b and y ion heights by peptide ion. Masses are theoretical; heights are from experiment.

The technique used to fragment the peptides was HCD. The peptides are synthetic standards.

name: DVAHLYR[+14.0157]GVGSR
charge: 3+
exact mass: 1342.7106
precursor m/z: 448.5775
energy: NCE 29
Ion m/z   height    label
-----------------------------
175.119   3         y1
215.103   16        b2
286.140   1         b3
319.172   2         y3
323.193   2         y6^2
404.725   17        y7^2
423.199   3         b4
461.267   48        y8^2
475.262   3         y5
529.796   51        y9^2
565.315   100       y10^2
614.849   2         y11^2
//

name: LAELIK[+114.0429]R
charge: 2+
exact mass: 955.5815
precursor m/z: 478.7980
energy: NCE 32
Ion m/z   height    label
-----------------------------
175.119   16        y1
185.128   53        b2
314.171   29        b3
322.216   4         y4^2
417.257   29        y2
422.256   3         y6^2
427.255   6         b4
530.341   54        y3
643.425   60        y4
772.468   100       y5
843.505   59        y6
//

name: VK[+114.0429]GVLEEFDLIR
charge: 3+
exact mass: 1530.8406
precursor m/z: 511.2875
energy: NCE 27
Ion m/z   height    label
-----------------------------
175.119   14        y1
288.203   27        y2
332.195   28        y5^2
342.214   6         b2
370.719   6         b6^2
399.235   8         b3
401.287   35        y3
435.240   7         b7^2
498.303   40        b4
516.314   100       y4
611.388   54        b5
663.382   89        y5
740.430   48        b6
792.425   52        y6
869.473   56        b7
921.468   13        y7
//

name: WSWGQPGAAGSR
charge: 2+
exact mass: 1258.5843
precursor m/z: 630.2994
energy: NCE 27
Ion m/z   height    label
-----------------------------
274.119   12        b2
308.164   1         y7^2
319.172   3         y3
390.210   4         y4
460.198   2         b3
461.247   2         y5
493.744   13        y10^2
517.219   4         b4
518.268   3         y6
537.260   2         y11^2
615.321   100       y7
645.278   10        b5
743.379   8         y8
800.401   34        y9
986.480   22        y10
1073.512  12        y11
//

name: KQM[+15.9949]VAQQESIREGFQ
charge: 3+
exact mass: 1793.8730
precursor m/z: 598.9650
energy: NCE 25
Ion m/z   height    label
-----------------------------
147.076   94        y1
252.136   3         b4^2
257.161   2         b2
287.655   10        b5^2
294.145   12        y2
351.166   2         y3
351.684   24        b6^2
375.201   2         y6^2
404.196   7         b3
415.713   24        b7^2
418.717   5         y7^2
480.234   27        b8^2
483.238   3         y8^2
503.265   25        b4
523.750   8         b9^2
547.267   8         y9^2
574.302   44        b5
611.297   4         y10^2
636.310   29        y5
646.815   3         y11^2
658.343   20        b11^2
702.360   33        b6
722.864   16        b12^2
749.394   24        y6
751.375   36        b13^2
824.909   100       b14^2
830.419   12        b7
836.426   70        y7
959.461   4         b8
965.469   31        y8
1046.494  3         b9
1093.527  9         y9
//

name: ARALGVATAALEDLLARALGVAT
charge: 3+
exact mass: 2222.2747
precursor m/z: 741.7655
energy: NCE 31
Ion m/z   height    label
-----------------------------
120.066   16        y1
191.103   35        y2
347.193   5         y4
370.724   6         b8^2
406.243   9         b9^2
412.267   3         b4
441.761   19        b10^2
498.303   6         b11^2
568.357   6         b6
620.338   11        b13^2
639.394   6         b7
687.415   8         y7
733.422   5         b15^2
740.441   5         b8
742.428   72        y15^2
758.452   16        y8
811.478   13        b9
846.991   18        b17^2
871.536   13        y9
882.516   48        b10
939.052   59        b19^2
967.563   100       b20^2
995.600   6         b11
1017.097  52        b21^2
1052.615  8         b22^2
1228.690  5         y12
1239.669  9         b13
//

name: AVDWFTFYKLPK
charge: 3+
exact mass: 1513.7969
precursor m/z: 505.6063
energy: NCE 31
Ion m/z   height    label
-----------------------------
147.113   16        y1
171.113   90        b2
244.166   100       y2
286.140   16        b3
324.708   1         y5^2
357.250   33        y3
398.242   6         y6^2
448.766   10        y7^2
485.345   15        y4
522.300   47        y8^2
615.340   34        y9^2
648.408   33        y5
672.853   86        y10^2
722.387   9         y11^2
795.476   41        y6
896.524   69        y7
1043.592  54        y8
//

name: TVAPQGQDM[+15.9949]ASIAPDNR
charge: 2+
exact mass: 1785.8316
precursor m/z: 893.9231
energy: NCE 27
Ion m/z   height    label
-----------------------------
201.123   4         b2
272.160   4         b3
289.162   7         y2
501.242   29        y4
572.279   18        y5
682.352   1         b7
685.363   3         y6
709.820   1         y13^2
758.346   100       y14^2
772.395   4         y7
793.865   41        y15^2
843.432   3         y8
944.414   2         b9
990.467   3         y9
1015.451  5         b10
1105.494  3         y10
1215.567  4         b12
1233.553  1         y11
1286.604  5         b13
1290.574  5         y12
1515.686  3         y14
//

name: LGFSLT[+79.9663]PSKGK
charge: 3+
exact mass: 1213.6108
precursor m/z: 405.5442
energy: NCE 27
Ion m/z   height    label
-----------------------------
147.113   27        y1
171.113   38        b2
204.134   19        y2
258.661   18        y5^2
318.181   6         b3
332.229   10        y3
419.261   15        y4
449.226   46        y8^2
506.249   5         b9^2
516.314   100       y5
522.760   22        y9^2
551.271   29        y10^2
810.412   14        y7
897.444   33        y8
//